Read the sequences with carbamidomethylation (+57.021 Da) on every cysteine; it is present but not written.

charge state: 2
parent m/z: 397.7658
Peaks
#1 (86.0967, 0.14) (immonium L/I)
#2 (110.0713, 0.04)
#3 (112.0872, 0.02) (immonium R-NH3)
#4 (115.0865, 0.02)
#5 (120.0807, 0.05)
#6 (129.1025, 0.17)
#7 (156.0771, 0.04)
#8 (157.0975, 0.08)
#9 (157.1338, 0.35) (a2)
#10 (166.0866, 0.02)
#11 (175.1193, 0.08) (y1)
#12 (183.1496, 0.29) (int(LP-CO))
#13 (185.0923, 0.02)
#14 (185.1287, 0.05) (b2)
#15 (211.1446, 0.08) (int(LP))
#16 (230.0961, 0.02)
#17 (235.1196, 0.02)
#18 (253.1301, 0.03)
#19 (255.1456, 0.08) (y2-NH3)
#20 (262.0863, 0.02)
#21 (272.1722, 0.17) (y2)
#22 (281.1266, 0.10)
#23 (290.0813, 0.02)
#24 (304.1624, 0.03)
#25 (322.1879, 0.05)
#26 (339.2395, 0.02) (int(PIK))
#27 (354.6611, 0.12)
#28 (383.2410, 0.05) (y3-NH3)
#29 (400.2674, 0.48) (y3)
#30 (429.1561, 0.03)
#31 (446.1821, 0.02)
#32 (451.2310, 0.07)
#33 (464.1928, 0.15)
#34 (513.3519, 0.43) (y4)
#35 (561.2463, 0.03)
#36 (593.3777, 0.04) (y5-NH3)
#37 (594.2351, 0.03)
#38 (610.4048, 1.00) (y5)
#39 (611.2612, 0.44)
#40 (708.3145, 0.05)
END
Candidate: ALPIKPR
Posterior probability: 99%
Other candidates: none close
PTMs: none
Elemental formula: C37H67N11O8
Monoisotopic mass: 793.5174 Da
Bond coverage: 5 of 6
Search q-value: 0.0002
Protein: RNAi-Induced Longevity (ril-1, O17694)
Location: 83-89
Measured neutral mass: 793.517 Da
Cleavage: one end was not made by the enzyme
Order not shown by the fragments: A1-L2

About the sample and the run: Source organism: Caenorhabditis elegans. Sample conditions: strain: syp-4::ha(ie29); gfp::cosa-1(meIs8); genotype: HA-tagged SYP-4, GFP-tagged COSA-1; material: meiotic nuclei from germline; time: young adult (48 hours after L1); medium: peptone-enriched nematode growth medium with E. coli OP50; treatment: bait: anti-HA antibody (SYP-4::HA); extract: anti-HA immunoprecipitation, in-gel digestion. Enzyme: chymotrypsin.